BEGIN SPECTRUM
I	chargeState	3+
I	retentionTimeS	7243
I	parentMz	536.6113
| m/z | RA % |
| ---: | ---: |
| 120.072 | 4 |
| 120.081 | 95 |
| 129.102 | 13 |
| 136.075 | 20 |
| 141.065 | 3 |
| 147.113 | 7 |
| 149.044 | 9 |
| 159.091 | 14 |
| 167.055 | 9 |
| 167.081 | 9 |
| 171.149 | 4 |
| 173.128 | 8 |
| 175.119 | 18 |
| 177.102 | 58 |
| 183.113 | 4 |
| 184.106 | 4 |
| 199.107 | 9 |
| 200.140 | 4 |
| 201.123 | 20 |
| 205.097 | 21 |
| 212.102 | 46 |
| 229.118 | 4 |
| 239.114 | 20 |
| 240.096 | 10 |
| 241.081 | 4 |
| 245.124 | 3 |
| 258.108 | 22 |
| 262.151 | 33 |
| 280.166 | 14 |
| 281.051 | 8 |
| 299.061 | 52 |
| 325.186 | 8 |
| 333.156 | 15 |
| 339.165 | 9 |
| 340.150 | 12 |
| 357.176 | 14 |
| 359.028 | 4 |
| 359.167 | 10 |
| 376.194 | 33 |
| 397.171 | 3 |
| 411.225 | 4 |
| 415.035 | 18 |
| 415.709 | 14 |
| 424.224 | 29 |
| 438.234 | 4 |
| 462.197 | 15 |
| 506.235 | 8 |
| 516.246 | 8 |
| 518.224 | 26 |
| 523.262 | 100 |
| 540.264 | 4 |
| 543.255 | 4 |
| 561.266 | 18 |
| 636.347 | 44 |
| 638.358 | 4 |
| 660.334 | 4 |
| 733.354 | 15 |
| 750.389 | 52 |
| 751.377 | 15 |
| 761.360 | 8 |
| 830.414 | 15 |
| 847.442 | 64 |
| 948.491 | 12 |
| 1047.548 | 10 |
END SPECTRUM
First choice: GFQEVVTPNIFNSR
Assignment confidence: 0.99
Mods: none; Molecular formula: C72H110N20O22; Calculated mass: 1606.8104 Da; Precursor error: +1.1 ppm; Intensity explained: 72%; Backbone bonds with an ion: 12 of 13; Species: Mus musculus
Ions assigned: 120.08 = immonium F | 173.13 = internal VT-CO | 175.12 = y1 | 177.10 = a2 | 183.11 = internal VT-H2O | 184.11 = internal PN-CO | 199.11 = internal TP | 201.12 = internal VT | 205.10 = b2 | 212.10 = internal PN | 229.12 = internal EV | 240.10 = internal QE-H2O | 245.12 = y2-NH3 | 258.11 = internal QE | 262.15 = y2 | 325.19 = internal PNI | 333.16 = b3 | 339.17 = internal QEV-H2O | 357.18 = internal QEV | 359.17 = y3-NH3 | 376.19 = y3 | 415.71 = y7-NH3++ | 424.22 = y7++ | 462.20 = b4 | 506.24 = y4-NH3 | 523.26 = y4 | 543.26 = b5-H2O | 561.27 = b5 | 636.35 = y5 | 660.33 = b6 | 750.39 = y6 | 830.41 = y7-NH3 | 847.44 = y7 | 948.49 = y8 | 1047.55 = y9

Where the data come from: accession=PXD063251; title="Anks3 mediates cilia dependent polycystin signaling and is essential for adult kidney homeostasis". Sample organism: Mus musculus. Sample conditions: strain: Pkd1 flox/flox; Pax8rtTA; TetOCre; material: primary kidney cell culture; extract: anti-Anks3 immunoprecipitate, 75 kDa gel band. The enzyme used for digestion was trypsin. Mass spectrometer: Q Exactive Plus.